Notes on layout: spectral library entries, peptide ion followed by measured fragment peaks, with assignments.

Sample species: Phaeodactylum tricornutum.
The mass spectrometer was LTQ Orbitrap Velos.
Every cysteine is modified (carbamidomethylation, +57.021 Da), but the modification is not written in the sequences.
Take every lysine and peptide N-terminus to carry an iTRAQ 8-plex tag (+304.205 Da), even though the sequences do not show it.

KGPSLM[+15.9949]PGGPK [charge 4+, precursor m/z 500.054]
127.087 100 GP-CO internal
139.086 67
141.094 79
145.100 54
147.110 69
149.116 97
153.106 122
153.111 76
155.082 144 GP internal
157.097 74
158.081 71
159.104 73
161.111 110
163.110 54
175.119 63
201.183 213
203.183 124
205.191 151
212.103 186 PGG internal
219.194 312
221.195 148
223.201 162
272.172 67
273.617 67
274.687 574 y2++
303.199 81 y3++
305.204 97
320.873 176
326.875 64
358.567 61
369.254 338 b1++
380.236 436 y5++
397.768 295 b2++
426.529 91
451.315 444 y1
462.612 67
475.815 91
480.804 412 b4-H2O++
484.052 192 parent-CH4SO++++
484.303 107 parent-CH4SO++++ M+1
489.311 81
489.810 722 b4++
532.355 412
537.348 239 b5-H2O++
543.993 69
546.352 999 b5++
548.367 529 y2
566.002 227
587.869 164
594.006 63
605.389 445 y3
612.360 81
612.703 92
615.371 58
618.032 104
618.700 279
619.369 170
619.869 962 b6++
662.412 297 y4
693.423 56
696.906 108 b8++
725.419 88 b9++
759.464 513 y5
1962.054 194
How sure: 99%

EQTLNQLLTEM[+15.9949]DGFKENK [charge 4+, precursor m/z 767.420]
110.071 215
201.183 370
203.183 155
205.191 175
219.194 453
223.201 264
243.109 213 NQ internal
272.172 923
332.184 185
388.725 160
418.297 151
434.253 190 b1
445.748 146
451.313 258 y1
454.262 148
499.301 232
509.776 999
517.363 113
534.822 180
535.322 369
562.311 272 b2
563.853 148 y4++
565.356 195 y2
566.319 289
584.355 134
645.343 204 b3-H2O
648.386 159
648.886 266
663.361 461 b3
665.899 493 y6++
694.402 160 y3
723.410 244 y7++
724.084 139
727.749 175
733.753 373
748.460 156
758.436 132 b4-H2O
765.432 151
776.446 485 b4
796.930 323 y8++
815.971 105
829.451 172 y9-CH4SO++
852.444 107 y9-H2O++
860.541 180
861.452 159 y9++
861.958 213 y9++ M+1
879.971 351 y10-CH4SO++
890.487 395 b5
903.478 128
911.977 522 y10++
936.516 293 y11-CH4SO++
955.531 207
964.542 397
968.516 620 y11++
1002.462 202
1018.547 798 b6
1025.065 120 y12++
1025.554 131 y12++ M+1
1114.608 113 b7-NH3
1131.628 276 b7
1296.767 115
1817.645 192
1859.851 124
1962.505 125
How sure: 99%

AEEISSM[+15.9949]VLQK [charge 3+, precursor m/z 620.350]
129.102 50
145.101 49
145.109 52
153.066 108
163.098 46
185.165 49
201.183 95
217.064 139 SM[+15.9949]-H2O internal
219.116 46
219.194 162
221.194 48
235.075 91 SM[+15.9949] internal
242.150 70 LQ internal
281.186 85
290.191 84 y2++
305.205 50
322.106 46 SSM[+15.9949] internal
334.143 52 SM[+15.9949]V internal
344.164 45
346.732 93 y3++
374.211 239
376.247 73 b1
408.722 100
417.728 151
421.176 44 SSM[+15.9949]V internal
443.233 326
451.315 765 y1
452.238 212
469.783 46 y5++
505.290 88 b2
516.751 83
519.241 48
525.755 853
534.761 84
561.365 108 y2-H2O
562.346 499 y2-NH3
563.361 66
570.297 68
578.371 47
579.374 999 y2
584.296 56
593.011 73
599.017 231 parent-CH4SO+++
634.332 512 b3
657.420 71
691.457 52
692.458 829 y3
746.418 47
747.416 556 b4
774.498 55 y4-NH3
777.001 168
791.526 291 y4
816.439 165 b5-H2O
834.448 427 b5
903.470 299 b6-H2O
921.480 214 b6
938.566 67 y5
1025.591 48 y6
1050.506 150 b7-H2O
1067.517 49
1068.515 779 b7
1103.589 54 b8-CH4SO
1167.583 505 b8
1280.668 110 b9
How sure: 99%

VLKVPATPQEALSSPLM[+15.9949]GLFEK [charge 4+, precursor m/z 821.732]
183.149 141 PL-CO internal
201.183 132
203.184 51
205.064 74 M[+15.9949]G internal
211.144 128 PL internal
219.194 218
221.195 92
226.119 93 PQ internal
273.617 63
318.148 86 LM[+15.9949]G internal
346.143 49
355.161 189 PQE internal
358.180 225 PLM[+15.9949] internal
404.279 108 b1
415.200 68 PLM[+15.9949]G internal
426.198 141 PQEA internal
451.314 352 y1
475.335 100 b3++
500.292 66
522.788 69 y6++
524.368 87
524.868 710 b4++
528.283 49 PLM[+15.9949]GL internal
539.283 65 PQEAL internal
558.009 95
562.347 70 y2-H2O
580.358 469 y2
581.690 127
595.855 58 y8-CH4SO++
608.914 174 b6++
627.856 235 y8++
650.434 100 b7-H2O++
659.436 659 b7++
671.371 81 y9++
695.335 132
727.427 833 y3
771.994 206 b9++
794.137 102
805.987 64
836.515 608 b10++
840.513 164 y4
871.532 86
872.032 999 b11++
897.533 450 y5
928.077 62
928.574 491 b12++
949.656 121 b3
963.082 149 b13-H2O++
972.092 184 b13++
980.569 64 y6-CH4SO
997.596 237
1006.066 52
1006.602 390 b14-H2O++
1015.601 64 b14++
1044.564 228 y6
1048.728 282 b4
1121.690 50
1190.704 120 y8-CH4SO
1254.706 213 y8
1317.866 151 b7
1817.614 98
1859.872 71
1928.264 49
1962.097 127
How sure: 99%

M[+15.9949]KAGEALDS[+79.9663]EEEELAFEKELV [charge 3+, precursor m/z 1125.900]
201.183 32
203.183 28
219.194 65
221.195 31
571.327 45 b5++
606.847 21 b6++
663.387 40 b7++
720.900 156 b8++
755.411 35 b9-H3PO4++
792.510 35 y4
819.933 27 b10-H3PO4++
884.452 30 b11-H3PO4++
921.557 33 y5
933.443 43 b11++
948.980 36 b12-H3PO4++
949.470 23 b12-H3PO4++ M+1
973.506 24
997.959 40 b12++
1006.164 32
1013.501 46 b13-H3PO4++
1016.520 58
1049.182 48
1054.220 130
1060.220 21
1062.486 66 b13++
1062.969 23
1065.549 24
1068.621 119 y6
1070.037 41 b14-H3PO4++
1071.916 125
1081.211 24
1086.550 21
1086.874 128
1087.224 117
1087.580 122
1092.916 148
1093.243 999 parent-H3PO4+++
1099.583 33
1104.229 29
1104.572 181 parent-CH4SO+++
1105.556 58 b15-H3PO4++
1111.682 25
1113.532 24
1119.026 104 b14++
1119.901 79 parent-H2O+++
1122.544 22
1139.658 123 y7
1154.543 76 b15++
1179.090 30 b16-H3PO4++
1228.080 31 b16++
1244.125 26
1252.741 53 y8
1381.792 31 y9
1487.262 79
1510.830 27 y10
1530.266 21
1530.770 43
1536.249 70
1578.742 39
1579.268 46
1859.953 31
1882.125 21
1924.182 20
1962.972 22
How sure: 99%